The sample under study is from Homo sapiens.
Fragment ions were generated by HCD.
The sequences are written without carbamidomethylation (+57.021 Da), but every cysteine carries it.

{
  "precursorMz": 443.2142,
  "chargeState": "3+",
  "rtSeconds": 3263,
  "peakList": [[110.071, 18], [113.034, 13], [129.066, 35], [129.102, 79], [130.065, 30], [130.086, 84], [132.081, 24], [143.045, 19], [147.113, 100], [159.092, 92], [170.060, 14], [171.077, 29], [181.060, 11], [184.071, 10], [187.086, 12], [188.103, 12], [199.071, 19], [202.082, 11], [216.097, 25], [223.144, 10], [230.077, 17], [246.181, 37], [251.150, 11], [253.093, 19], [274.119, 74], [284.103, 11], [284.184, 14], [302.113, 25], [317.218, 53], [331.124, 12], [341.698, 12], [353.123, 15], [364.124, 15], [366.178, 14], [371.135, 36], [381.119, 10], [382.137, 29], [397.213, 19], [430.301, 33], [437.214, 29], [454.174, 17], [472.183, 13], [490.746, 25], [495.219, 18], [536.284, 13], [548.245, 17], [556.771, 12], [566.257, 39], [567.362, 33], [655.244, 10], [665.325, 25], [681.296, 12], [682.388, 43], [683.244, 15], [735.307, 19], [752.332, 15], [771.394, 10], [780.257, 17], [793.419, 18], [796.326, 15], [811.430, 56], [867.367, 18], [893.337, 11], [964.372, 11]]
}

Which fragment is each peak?
imm. H	110.071
y1-H2O	129.102
y1-NH3	130.086
y1	147.113
imm. W	159.092
a2	188.103
b2-NH3	199.071
int NN(deam)-CO	202.082
b2	216.097
int NN(deam)	230.077
y2	246.181
int HL	251.150
int DH	253.093
int N(deam)W-CO	274.119
y5^2	284.184
int N(deam)W	302.113
y3	317.218
b3	331.124
y6^2	341.698
int EDH-H2O	364.124
int DHL	366.178
int EDH	382.137
y7-H2O^2	397.213
y4	430.301
precursor-H2O^3	437.214
y8-NH3^2	490.746
int EDHL	495.219
y9^2	556.771
y5	567.362
y6	682.388
y7-H2O	793.419
y7	811.430

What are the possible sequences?
TNN(deam)WEDHLAVK, 99%

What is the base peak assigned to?
The peak at m/z 147.113 comes from y1, that is, the last residue (K), charge 1+.

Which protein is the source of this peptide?
Putative heat shock protein HSP 90-alpha A5 (HSP90AA5P, Q58FG0), residues 141 to 151.

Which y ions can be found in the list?
y1, y2, y3, y4, y5, y6, y7 and y9.